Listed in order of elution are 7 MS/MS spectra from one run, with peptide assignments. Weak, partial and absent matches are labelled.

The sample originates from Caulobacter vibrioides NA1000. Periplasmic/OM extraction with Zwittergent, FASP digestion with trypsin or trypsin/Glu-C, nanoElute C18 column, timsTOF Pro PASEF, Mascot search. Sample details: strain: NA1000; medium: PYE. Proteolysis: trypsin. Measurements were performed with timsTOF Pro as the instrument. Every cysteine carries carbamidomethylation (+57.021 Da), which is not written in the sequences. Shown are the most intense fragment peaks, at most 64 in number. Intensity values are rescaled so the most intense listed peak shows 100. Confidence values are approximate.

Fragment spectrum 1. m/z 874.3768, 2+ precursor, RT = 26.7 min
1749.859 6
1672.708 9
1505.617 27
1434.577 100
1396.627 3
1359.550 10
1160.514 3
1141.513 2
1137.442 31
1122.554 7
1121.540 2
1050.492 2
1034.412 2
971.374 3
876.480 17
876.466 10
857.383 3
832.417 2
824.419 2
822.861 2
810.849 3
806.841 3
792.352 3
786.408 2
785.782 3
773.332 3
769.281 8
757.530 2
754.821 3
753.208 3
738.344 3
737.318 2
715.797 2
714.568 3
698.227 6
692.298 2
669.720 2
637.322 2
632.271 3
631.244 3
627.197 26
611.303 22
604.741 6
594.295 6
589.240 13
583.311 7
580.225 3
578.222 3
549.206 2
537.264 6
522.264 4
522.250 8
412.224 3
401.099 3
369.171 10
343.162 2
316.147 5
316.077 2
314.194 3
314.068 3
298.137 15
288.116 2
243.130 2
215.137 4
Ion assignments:
y6 627.197
y7 +A 698.227
y8 +A 769.281
y12 1137.442
y15 +PEA 1434.577
y16 +A 1505.617
b2 +EL 243.130
b6 611.303
b11 1050.492
b12 +A 1121.540
b17 1672.708
b5-H2O 522.250
b9-H2O 832.417
a2 215.137
a6 583.311
int(SAE) 288.116
int(APE) 298.137
int(AAEA) 343.162
int(PEAPAA) 537.264
Matches:
* ELAPEAPAAEAAPESAEG with a potassium ion in place of a proton (+37.956 Da) (unlocalised): 0.40
Precursor neutral mass: 1746.739 Da

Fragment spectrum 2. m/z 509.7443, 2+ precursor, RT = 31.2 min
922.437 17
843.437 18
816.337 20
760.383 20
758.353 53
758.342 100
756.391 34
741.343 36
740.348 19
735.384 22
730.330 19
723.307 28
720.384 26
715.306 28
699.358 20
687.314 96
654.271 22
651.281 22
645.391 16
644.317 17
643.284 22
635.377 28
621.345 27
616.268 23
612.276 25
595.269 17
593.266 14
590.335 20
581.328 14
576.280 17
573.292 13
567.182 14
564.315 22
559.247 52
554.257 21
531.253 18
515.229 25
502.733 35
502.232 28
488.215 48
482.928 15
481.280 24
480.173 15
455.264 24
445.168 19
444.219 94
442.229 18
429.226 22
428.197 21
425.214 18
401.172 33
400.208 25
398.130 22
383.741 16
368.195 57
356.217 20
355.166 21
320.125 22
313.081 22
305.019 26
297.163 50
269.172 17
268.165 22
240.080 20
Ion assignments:
y7 699.358
y8 +G 756.391
b3 +DFG 320.125
b5 +PA 488.215
b6 +A 559.247
b7 +Q 687.314
b8 +A 758.342
y4-H2O 442.229
b8-H2O 740.348
a6 531.253
int(PAAQ) 368.195
Matches:
* DFGPAAQAIE: 0.99
Formula: C45H67N11O16
Monoisotopic mass: 1017.4767 Da
Matched intensity: 28%
Precursor neutral mass: 1017.474 Da
Residues whose order the peaks leave open: D1-F2, P4-A5, I9-E10

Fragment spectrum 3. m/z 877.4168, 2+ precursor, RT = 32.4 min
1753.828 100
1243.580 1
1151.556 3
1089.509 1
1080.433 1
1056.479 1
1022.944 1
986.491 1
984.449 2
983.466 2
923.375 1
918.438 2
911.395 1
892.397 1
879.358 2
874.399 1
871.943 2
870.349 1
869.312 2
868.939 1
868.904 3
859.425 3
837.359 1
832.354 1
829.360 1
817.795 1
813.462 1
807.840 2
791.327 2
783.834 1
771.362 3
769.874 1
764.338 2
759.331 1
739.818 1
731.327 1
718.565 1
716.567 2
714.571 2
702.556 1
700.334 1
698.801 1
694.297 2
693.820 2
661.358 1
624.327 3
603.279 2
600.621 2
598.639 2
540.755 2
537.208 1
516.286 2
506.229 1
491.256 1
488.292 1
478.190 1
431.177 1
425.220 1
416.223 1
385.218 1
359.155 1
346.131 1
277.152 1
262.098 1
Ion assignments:
y2 +NE 262.098
y3 +P 359.155
y4 +F 506.229
y5 +P 603.279
y7 +PA 771.362
y8 +F 918.438
b9 983.466
b10 2+ +P 540.755
b11 +A 1151.556
precursor-NH3 2+ 868.904
precursor 1753.828
Matches:
* RPATSADHFPAPFPNE: 0.80
Precursor neutral mass: 1752.819 Da

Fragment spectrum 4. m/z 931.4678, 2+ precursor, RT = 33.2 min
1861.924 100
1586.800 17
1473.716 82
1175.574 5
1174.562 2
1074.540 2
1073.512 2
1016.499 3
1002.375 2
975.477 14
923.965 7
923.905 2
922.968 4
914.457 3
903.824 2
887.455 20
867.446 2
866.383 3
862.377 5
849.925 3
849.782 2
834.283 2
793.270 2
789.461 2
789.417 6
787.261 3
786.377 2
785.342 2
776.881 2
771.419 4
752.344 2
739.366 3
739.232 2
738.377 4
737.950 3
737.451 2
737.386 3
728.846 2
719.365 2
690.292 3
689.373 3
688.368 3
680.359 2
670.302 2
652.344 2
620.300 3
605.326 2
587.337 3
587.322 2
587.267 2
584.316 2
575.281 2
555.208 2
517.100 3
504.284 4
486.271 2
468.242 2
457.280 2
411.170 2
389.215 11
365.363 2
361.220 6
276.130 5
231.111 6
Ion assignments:
y4 504.284
y5 +T 605.326
y6 +N 719.365
y8 +PA 887.455
y9 +E 1016.499
y10 +G 1073.512
y11 +T 1174.562
y14 +PTT 1473.716
y15 +L 1586.800
y16 2+ +F 867.446
b3 +GAF 276.130
b4 +L 389.215
b5 +P 486.271
b6 +T 587.322
b7 +T 688.368
b8 +T 789.417
b10 +GE 975.477
y14-NH3 2+ 728.846
a4 361.220
precursor-NH3 2+ 922.968
precursor 1861.924
int(PTTTGE) 587.267
Matches:
* GAFLPTTTGEPANTSLER: 0.99
Formula: C80H128N22O29
Monoisotopic mass: 1860.9218 Da
Matched intensity: 72%
Precursor neutral mass: 1860.921 Da
Residues whose order the peaks leave open: G1-A2, P11-A12, S15-R18

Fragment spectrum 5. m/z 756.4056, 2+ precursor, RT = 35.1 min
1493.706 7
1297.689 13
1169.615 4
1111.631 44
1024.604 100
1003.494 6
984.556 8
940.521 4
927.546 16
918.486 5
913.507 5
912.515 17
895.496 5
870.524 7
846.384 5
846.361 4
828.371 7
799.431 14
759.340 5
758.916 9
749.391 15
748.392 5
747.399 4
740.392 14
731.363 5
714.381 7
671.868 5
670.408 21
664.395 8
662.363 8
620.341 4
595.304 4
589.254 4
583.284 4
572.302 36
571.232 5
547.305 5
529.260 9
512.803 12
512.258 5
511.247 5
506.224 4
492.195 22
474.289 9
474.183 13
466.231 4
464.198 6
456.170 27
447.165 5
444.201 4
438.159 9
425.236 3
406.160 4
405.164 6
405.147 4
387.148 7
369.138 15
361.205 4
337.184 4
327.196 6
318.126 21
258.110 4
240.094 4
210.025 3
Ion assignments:
y5 572.302
y7 +NL 799.431
y8 +I 912.515
y11 +DAA 1169.615
y13 +GA 1297.689
b6 529.260
b10 940.521
y8-NH3 895.496
b6-H2O 511.247
precursor-H2O 2+ 747.399
Matches:
* TLGADAAINLPVNDK: 0.90
Formula: C65H110N18O23
Monoisotopic mass: 1510.7991 Da
Matched intensity: 17%
Precursor neutral mass: 1510.797 Da
Residues whose order the peaks leave open: T1-L2, G3-A4, D5-A6, N9-L10, P11-K15

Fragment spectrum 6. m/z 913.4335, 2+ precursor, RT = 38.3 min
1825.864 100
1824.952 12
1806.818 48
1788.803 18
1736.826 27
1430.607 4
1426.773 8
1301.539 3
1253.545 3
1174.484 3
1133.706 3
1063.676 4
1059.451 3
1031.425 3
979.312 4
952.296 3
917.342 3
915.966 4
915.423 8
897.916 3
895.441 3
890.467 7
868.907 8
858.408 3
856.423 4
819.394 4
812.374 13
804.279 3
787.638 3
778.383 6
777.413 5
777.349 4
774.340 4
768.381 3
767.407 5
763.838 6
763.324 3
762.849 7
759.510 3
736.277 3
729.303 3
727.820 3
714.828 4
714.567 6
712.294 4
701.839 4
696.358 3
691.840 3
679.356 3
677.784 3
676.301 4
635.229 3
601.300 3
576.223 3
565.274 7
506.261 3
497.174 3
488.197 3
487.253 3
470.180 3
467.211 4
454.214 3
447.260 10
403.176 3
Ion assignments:
y8 767.407
b10 1059.451
b12 +GH 1253.545
b15 2+ +GDV 762.849
b16 2+ +V 812.374
b17 +I 1736.826
b17 2+ 868.907
precursor 1825.864
Matches:
* APVEGEDFDVGHGDVVIA: 0.45
Precursor neutral mass: 1824.852 Da

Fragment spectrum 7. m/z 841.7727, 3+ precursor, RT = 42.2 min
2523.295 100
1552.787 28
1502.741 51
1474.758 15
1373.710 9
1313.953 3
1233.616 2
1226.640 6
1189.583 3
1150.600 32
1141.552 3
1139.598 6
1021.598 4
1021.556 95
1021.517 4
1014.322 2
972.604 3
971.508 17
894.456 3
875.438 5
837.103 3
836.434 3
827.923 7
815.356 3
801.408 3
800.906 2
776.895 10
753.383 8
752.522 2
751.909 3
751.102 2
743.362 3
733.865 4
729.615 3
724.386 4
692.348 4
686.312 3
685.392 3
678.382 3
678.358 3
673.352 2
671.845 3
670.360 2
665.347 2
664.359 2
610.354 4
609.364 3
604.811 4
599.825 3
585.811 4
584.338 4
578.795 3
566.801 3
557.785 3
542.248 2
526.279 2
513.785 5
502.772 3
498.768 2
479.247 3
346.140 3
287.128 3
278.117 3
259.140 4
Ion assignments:
y5 609.364
y6 +D 724.386
y9 +PSI 1021.556
y10 +E 1150.600
y14 1552.787
y14 2+ 776.895
y22 2+ 1141.552
b5 584.338
b6 +T 685.392
b10 971.508
b12 +PA 1139.598
b13 +S 1226.640
b14 +F 1373.710
b15 +E 1502.741
y9-NH3 2+ 502.772
y10-H2O 2+ 566.801
b11-NH3 2+ 526.279
b13-H2O 2+ 604.811
b14-H2O 2+ 678.358
b15-NH3 2+ 743.362
a15 1474.758
precursor 2523.295
Matches:
* LKNDITGGATPASFEPSIDYVVTK: 0.90
Formula: C113H179N27O38
Monoisotopic mass: 2522.2904 Da
Matched intensity: 75%
Precursor neutral mass: 2522.296 Da
Residues whose order the peaks leave open: L1-K2, N3-I5, G7-T10, P11-A12, P16-I18, Y20-K24